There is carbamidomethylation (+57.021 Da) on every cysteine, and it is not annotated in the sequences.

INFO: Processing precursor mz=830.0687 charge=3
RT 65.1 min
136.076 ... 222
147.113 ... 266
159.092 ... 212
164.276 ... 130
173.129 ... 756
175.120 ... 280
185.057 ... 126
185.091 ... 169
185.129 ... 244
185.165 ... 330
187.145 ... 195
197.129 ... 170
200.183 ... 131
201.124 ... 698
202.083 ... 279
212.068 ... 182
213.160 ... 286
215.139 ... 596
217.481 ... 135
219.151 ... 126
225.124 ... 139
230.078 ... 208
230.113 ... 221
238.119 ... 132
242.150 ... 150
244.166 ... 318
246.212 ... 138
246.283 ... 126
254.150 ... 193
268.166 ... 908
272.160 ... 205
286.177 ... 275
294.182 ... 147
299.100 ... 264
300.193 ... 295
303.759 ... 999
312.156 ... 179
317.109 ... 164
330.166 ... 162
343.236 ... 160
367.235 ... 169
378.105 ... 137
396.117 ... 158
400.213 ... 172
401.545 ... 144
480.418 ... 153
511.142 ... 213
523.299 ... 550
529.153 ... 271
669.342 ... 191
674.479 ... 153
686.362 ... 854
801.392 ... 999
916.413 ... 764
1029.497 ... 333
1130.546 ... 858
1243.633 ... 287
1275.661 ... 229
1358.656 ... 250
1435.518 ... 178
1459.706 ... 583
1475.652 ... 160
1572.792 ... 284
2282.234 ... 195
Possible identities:
#1 GGSDNDASLVITDLTLDDYGRYK (prob. 99%)
Monoisotopic mass: 2487.1765 Da; Precursor mass error: +3.1 ppm; From protein: Hyaluronan and proteoglycan link protein 1 (HAPLN1, Q28381); Precursor neutral mass: 2487.184 Da
Annotated peaks:
136.076 ... 222 [imm. Y]
147.113 ... 266 [y_1]
159.092 ... 212 [unassigned]
164.276 ... 130 [unassigned]
173.129 ... 756 [unassigned]
175.120 ... 280 [unassigned]
185.057 ... 126 [unassigned]
185.091 ... 169 [unassigned]
185.129 ... 244 [unassigned]
185.165 ... 330 [unassigned]
187.145 ... 195 [unassigned]
197.129 ... 170 [unassigned]
200.183 ... 131 [unassigned]
201.124 ... 698 [unassigned]
202.083 ... 279 [b_3]
212.068 ... 182 [unassigned]
213.160 ... 286 [unassigned]
215.139 ... 596 [unassigned]
217.481 ... 135 [unassigned]
219.151 ... 126 [unassigned]
225.124 ... 139 [unassigned]
230.078 ... 208 [unassigned]
230.113 ... 221 [unassigned]
238.119 ... 132 [unassigned]
242.150 ... 150 [unassigned]
244.166 ... 318 [unassigned]
246.212 ... 138 [unassigned]
246.283 ... 126 [unassigned]
254.150 ... 193 [int. ASL-H2O]
268.166 ... 908 [unassigned]
272.160 ... 205 [int. ASL]
286.177 ... 275 [unassigned]
294.182 ... 147 [unassigned]
299.100 ... 264 [b_4-H2O]
300.193 ... 295 [int. SLV]
303.759 ... 999 [unassigned]
312.156 ... 179 [int. ITD-H2O]
317.109 ... 164 [b_4]
330.166 ... 162 [int. ITD]
343.236 ... 160 [unassigned]
367.235 ... 169 [unassigned]
378.105 ... 137 [unassigned]
396.117 ... 158 [unassigned]
400.213 ... 172 [unassigned]
401.545 ... 144 [unassigned]
480.418 ... 153 [unassigned]
511.142 ... 213 [unassigned]
523.299 ... 550 [y_4]
529.153 ... 271 [b_6-NH3]
669.342 ... 191 [y_5-NH3]
674.479 ... 153 [unassigned]
686.362 ... 854 [y_5]
801.392 ... 999 [y_6]
916.413 ... 764 [b_10]
1029.497 ... 333 [b_11]
1130.546 ... 858 [b_12]
1243.633 ... 287 [y_10]
1275.661 ... 229 [unassigned]
1358.656 ... 250 [b_14]
1435.518 ... 178 [unassigned]
1459.706 ... 583 [b_15]
1475.652 ... 160 [unassigned]
1572.792 ... 284 [b_16]
2282.234 ... 195 [unassigned]

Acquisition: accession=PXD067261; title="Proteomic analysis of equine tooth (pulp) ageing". The sample was taken from Equus caballus. Experimental condition: material: dental pulp of cheek tooth; extract: guanidine hydrochloride extract. The proteins were cleaved with trypsin. The instrument in this experiment was Q Exactive HF.